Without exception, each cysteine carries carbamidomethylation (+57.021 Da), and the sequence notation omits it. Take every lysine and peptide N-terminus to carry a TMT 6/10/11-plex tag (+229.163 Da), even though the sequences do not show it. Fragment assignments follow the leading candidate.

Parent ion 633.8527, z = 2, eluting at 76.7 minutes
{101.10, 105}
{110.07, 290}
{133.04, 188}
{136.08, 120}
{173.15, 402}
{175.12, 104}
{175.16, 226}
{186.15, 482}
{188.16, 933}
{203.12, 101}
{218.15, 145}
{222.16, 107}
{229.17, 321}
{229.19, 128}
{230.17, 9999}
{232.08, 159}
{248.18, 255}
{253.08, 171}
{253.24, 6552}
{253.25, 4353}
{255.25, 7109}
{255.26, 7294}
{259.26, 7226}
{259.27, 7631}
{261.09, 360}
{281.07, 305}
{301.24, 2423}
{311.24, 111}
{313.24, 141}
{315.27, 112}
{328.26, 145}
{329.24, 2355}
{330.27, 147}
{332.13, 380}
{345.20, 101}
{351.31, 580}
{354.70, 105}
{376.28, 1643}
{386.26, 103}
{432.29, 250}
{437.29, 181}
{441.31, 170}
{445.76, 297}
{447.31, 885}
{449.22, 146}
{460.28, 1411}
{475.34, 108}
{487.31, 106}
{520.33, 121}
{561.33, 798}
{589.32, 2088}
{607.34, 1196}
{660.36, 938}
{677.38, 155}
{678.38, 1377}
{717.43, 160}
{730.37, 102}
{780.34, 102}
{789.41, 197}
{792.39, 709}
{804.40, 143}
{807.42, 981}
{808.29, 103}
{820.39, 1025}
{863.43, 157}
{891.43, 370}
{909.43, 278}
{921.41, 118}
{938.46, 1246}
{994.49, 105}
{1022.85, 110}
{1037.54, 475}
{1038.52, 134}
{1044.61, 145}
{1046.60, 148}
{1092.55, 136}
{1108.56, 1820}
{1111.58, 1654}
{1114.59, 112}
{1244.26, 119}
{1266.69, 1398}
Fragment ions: 133.04 -> immonium C(cam) | 230.17 -> whole tag | 301.24 -> a1 | 329.24 -> b1 | 332.13 -> internal MEA | 376.28 -> y1 | 432.29 -> a2 | 447.31 -> y2 | 460.28 -> b2 | 561.33 -> a3 | 589.32 -> b3 | 607.34 -> y3 | 660.36 -> b4 | 678.38 -> y4 | 789.41 -> y5-H2O | 792.39 -> a5 | 807.42 -> y5 | 820.39 -> b5 | 863.43 -> a6 | 891.43 -> b6 | 938.46 -> y6 | 1266.69 -> precursor
ID: VMEACAK (confident, 99%)
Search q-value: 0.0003
Neutral mass: 1265.691 Da

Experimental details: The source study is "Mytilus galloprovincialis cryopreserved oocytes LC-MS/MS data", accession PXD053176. The biological source of the sample is Mytilus galloprovincialis. Sample details: material: oocytes; multiplexed conditions: seawater control, DMSO 1.5 M, ethylene glycol 1.5 M, each cryoprotectant with flash freezing or monitored slow freezing; fraction: 4. Protease used: trypsin. The mass spectrometer used for acquisition was LTQ Orbitrap Elite.